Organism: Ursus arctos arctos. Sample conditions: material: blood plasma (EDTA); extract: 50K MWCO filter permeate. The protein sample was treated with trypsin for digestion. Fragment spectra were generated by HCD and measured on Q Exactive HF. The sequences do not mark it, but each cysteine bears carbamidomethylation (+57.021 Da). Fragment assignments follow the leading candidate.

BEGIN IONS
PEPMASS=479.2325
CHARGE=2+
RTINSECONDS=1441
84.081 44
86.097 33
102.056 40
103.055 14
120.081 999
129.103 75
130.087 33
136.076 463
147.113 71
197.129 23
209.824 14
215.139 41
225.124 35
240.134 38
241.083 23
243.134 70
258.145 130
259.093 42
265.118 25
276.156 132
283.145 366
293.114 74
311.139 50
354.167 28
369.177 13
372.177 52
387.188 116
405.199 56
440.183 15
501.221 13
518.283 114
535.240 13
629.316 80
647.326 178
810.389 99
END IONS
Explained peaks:
- immonium K-NH3, 84.081
- immonium L/I, 86.097
- immonium E, 102.056
- immonium F, 120.081
- y1-H2O, 129.103
- y1-NH3, 130.087
- immonium Y, 136.076
- y1, 147.113
- int. EL-CO, 215.139
- int. EL-H2O, 225.124
- int. EE-H2O, 241.083
- int. EL, 243.134
- y2-H2O, 258.145
- int. EE, 259.093
- int. YE-CO, 265.118
- y2, 276.156
- a2, 283.145
- int. YE, 293.114
- b2, 311.139
- int. ELE-H2O, 354.167
- int. ELE, 372.177
- y3-H2O, 387.188
- y3, 405.199
- b3, 440.183
- int. ELEE, 501.221
- y4, 518.283
- int. YELE, 535.240
- y5-H2O, 629.316
- y5, 647.326
- y6, 810.389
Peptide call: FYELEEK
Reliability: confident, 99%
Modifications: none
Elemental formula: C45H64N8O15
Stretches of unproven order: none